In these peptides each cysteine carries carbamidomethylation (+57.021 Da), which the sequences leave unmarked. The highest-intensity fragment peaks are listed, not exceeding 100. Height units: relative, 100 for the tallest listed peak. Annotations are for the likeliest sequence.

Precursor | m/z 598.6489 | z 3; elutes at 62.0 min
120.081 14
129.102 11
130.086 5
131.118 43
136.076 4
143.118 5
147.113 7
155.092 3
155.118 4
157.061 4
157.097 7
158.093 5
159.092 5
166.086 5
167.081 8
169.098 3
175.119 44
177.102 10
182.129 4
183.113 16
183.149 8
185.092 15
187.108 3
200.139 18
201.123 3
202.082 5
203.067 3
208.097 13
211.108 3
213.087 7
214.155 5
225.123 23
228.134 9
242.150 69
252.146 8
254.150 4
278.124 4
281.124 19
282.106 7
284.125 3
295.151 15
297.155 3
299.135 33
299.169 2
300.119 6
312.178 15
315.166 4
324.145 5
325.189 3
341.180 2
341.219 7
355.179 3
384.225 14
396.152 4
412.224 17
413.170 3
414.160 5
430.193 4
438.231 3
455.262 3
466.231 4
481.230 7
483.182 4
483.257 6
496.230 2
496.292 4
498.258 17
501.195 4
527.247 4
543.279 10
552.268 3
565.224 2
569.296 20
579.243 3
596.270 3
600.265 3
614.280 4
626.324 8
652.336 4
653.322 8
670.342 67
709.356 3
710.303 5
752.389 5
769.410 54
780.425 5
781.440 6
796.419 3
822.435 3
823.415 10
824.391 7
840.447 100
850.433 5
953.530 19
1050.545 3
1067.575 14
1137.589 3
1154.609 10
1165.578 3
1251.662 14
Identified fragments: 175.119 -> y1 +R, 312.178 -> y2 +H, 498.258 -> y3 +W, 569.296 -> y4 +A, 670.342 -> y5 +T, 769.410 -> y6 +V, 840.447 -> y7 +A, 953.530 -> y8 +I, 1067.575 -> y9 +N, 1154.609 -> y10 +S, 1251.662 -> y11 +P, 242.150 -> b2 +IQ, 341.219 -> b3 +V, 543.279 -> b5 +SD, 158.093 -> y1-NH3, 295.151 -> y2-NH3, 481.230 -> y3-NH3, 552.268 -> y4-NH3, 652.336 -> y5-H2O, 653.322 -> y5-NH3, 752.389 -> y6-NH3, 822.435 -> y7-H2O, 823.415 -> y7-NH3, 1050.545 -> y9-NH3, 1137.589 -> y10-NH3, 225.123 -> b2-NH3, 709.356 -> b7-H2O, 214.155 -> a2, 157.097 -> internal-PS-CO, 167.081 -> internal-PS-H2O, 169.098 -> internal-VS-H2O, 183.113 -> internal-VT-H2O, 185.092 -> internal-PS, 187.108 -> internal-VS, 200.139 -> internal-QV-CO, 201.123 -> internal-VT, 202.082 -> internal-SN, 203.067 -> internal-SD, 213.087 -> internal-DP, 228.134 -> internal-QV, 281.124 -> internal-PSN-H2O, 282.106 -> internal-SDP-H2O, 297.155 -> internal-QVS-H2O, 299.135 -> internal-PSN, 300.119 -> internal-SDP, 315.166 -> internal-QVS, 324.145 -> internal-WH, 414.160 -> internal-DPSN, 430.193 -> internal-QVSD, 483.257 -> internal-PSNIA, 496.230 -> internal-TAWH, 159.092 -> W immonium
Likeliest peptide: IQVSDPSNIAVTAWHR
Estimated probability: 99%
Lower-ranked matches: n/a
Formula: C79H124N24O24 | Precursor mass error: +1.6 ppm | Cleavages seen: 13 of 15 | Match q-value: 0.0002 | Measured neutral mass: 1792.925 Da | Residues whose order the peaks leave open: I1-Q2, S4-D5

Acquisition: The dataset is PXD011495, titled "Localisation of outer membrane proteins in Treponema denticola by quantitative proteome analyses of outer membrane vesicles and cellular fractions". Origin (species): Treponema denticola ATCC 35405. The sample: strain: ATCC 35405. Peptides were generated by digestion with trypsin. The measurements were made on Q Exactive.